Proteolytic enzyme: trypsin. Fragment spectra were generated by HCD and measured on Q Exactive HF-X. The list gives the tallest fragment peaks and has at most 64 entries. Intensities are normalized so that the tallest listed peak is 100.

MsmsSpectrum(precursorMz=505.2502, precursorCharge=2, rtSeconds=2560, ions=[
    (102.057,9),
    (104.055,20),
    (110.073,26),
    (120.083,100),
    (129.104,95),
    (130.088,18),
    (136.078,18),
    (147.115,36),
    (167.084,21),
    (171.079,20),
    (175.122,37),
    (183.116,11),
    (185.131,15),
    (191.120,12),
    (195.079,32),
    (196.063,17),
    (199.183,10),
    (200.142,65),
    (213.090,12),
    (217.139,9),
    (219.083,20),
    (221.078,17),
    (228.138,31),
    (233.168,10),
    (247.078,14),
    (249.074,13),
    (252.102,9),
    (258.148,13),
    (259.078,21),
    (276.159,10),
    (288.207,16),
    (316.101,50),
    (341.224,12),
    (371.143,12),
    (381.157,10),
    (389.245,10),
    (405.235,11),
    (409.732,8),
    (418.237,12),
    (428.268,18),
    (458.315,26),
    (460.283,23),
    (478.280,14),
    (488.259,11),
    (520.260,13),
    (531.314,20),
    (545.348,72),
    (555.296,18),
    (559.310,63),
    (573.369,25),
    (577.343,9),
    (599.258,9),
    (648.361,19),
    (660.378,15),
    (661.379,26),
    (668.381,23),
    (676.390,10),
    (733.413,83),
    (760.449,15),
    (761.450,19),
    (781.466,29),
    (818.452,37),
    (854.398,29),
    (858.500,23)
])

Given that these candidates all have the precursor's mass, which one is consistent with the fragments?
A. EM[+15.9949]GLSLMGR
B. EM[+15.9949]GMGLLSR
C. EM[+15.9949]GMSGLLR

C = EM[+15.9949]GMSGLLR.

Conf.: confident
Peak identities: a1 at 102.057, Imm-M at 104.055, y1 at 175.122, b2-CH4SO at 213.090, internal-SGL at 258.148, b2-H2O at 259.078, y2 at 288.207, b3-H2O at 316.101, y4 at 458.315, y5 at 545.348, y6 at 676.390, y7 at 733.413